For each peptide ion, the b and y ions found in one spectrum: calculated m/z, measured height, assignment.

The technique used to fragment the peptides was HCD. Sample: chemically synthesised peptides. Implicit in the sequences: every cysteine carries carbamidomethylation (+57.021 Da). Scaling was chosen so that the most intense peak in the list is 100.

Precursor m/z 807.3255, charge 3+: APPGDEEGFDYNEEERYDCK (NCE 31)
147.11/8 y1
169.10/51 b2
266.15/3 b3
307.14/76 y2
323.17/2 b4
422.17/5 y3
435.69/2 y6++
438.20/1 b5
500.21/4 y7++
564.73/2 y8++
585.23/7 y4
621.76/2 y9++
696.28/1 b7
703.29/11 y10++
741.33/8 y5
753.30/2 b8
760.80/4 y11++
834.34/4 y12++
862.85/13 y13++
870.38/9 y6
900.37/1 b9
918.37/3 b16++
927.37/6 y14++
991.89/9 y15++
999.42/11 y7
1015.40/2 b10
1049.40/4 y16++
1077.91/14 y17++
1126.44/100 y18++
1128.46/8 y8
1174.97/1 y19++
1242.51/12 y9
1405.57/15 y10
1520.60/9 y11
1667.66/3 y12
1724.69/8 y13
1853.73/2 y14

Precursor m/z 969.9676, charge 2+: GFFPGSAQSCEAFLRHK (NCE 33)
147.11/3 y1
205.10/18 b2
284.17/14 y2
352.17/9 b3
440.27/12 y3
553.36/11 y4
673.84/3 y11++
700.43/10 y5
717.35/6 y12++
745.86/8 y13++
771.46/15 y6
794.39/100 y14++
867.92/19 y15++
900.51/7 y7
1060.54/10 y8
1147.57/29 y9
1275.63/17 y10
1346.66/10 y11
1433.70/3 y12
1490.72/12 y13
1587.77/23 y14

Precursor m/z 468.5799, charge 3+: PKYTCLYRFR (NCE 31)
175.12/5 y1
226.15/7 b2
322.19/1 y2
389.22/1 b3
457.74/2 y6++
508.26/13 y7++
589.79/100 y8++
653.84/60 y9++